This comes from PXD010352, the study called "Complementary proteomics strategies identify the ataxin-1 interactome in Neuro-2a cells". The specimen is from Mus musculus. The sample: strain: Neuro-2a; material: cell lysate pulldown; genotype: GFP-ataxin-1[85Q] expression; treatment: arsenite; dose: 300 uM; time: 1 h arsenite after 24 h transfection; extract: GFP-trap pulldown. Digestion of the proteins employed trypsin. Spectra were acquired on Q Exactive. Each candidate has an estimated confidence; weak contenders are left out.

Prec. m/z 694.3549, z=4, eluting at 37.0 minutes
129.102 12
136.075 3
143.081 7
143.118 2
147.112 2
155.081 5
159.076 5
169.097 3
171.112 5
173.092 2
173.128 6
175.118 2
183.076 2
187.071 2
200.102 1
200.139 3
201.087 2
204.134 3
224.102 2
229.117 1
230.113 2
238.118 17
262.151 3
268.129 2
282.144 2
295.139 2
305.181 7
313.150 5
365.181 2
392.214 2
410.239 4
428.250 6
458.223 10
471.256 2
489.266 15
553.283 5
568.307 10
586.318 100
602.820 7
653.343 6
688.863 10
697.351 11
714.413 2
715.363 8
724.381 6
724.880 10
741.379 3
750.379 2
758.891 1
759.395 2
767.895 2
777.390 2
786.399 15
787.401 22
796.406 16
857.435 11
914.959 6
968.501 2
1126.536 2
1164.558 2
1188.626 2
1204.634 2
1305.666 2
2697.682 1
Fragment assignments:
- 147.112: y1
- 204.134: y2
- 305.181: y3
- 392.214: y4
- 489.266: y5
- 586.318: y6
- 715.363: y7
- 786.399: y8
- 857.435: y9
- 200.139: b2
- 428.250: b4
- 741.379: b7
- 968.501: b9
- 553.283: b10(2+)
- 1204.634: b11
- 602.820: b11(2+)
- 1305.666: b12
- 653.343: b12(2+)
- 688.863: b13(2+)
- 724.381: b14(2+)
- 767.895: b15(2+)
- 796.406: b16(2+)
- 129.102: y1-H2O
- 471.256: y5-H2O
- 568.307: y6-H2O
- 697.351: y7-H2O
- 410.239: b4-H2O
- 758.891: b15-H2O(2+)
- 787.401: b16-H2O(2+)
- 914.959: b19-H2O(2+)
- 143.081: int(AA)
- 143.118: int(AV-CO)
- 155.081: int(GP)
- 159.076: int(AS)
- 169.097: int(PA)
- 171.112: int(AV)
- 173.092: int(TA)
- 183.076: int(AE-H2O)
- 201.087: int(AE)
- 229.117: int(VE)
- 230.113: int(AAS)
- 282.144: int(PPS)
- 313.150: int(ASGP)
- 724.880: b14(2+) M+1
- 759.395: b15-H2O(2+) M+1
Call: KAVEPSEVQHVTAASGPASAAAEPPSTGK
Confidence: confident
Modifications: none | Elemental formula: C118H192N34O43 | Monoisotopic mass: 2773.3883 Da | Matched intensity: 85% | Bonds covered: 20 of 28 | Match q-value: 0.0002 | Species: Mus musculus | Observed mass: 2773.390 Da | Residues whose order the peaks leave open: K1-A2, V3-E4, P5-E7, V8-Q9, P17-A20